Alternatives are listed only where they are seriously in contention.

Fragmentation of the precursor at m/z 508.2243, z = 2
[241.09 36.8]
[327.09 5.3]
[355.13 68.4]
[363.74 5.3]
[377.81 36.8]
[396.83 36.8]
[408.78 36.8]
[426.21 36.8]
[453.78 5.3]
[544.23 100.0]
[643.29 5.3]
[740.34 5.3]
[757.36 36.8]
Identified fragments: 544.23 is y4 | 355.13 is b3-18 | 241.09 is b2-18 | 757.36 is y6 | 643.29 is y5 | 740.34 is y6-17
First choice: EENVYM(+31.99)AK (prob. 40%) / something unlisted (prob. 60%)
Observed mass: 1014.434 Da

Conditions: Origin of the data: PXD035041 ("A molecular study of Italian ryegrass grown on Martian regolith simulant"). Organism(s): Lolium multiflorum. Recorded for this sample: material: root. Digestion protease: trypsin. The measurements were made on TripleTOF 6600.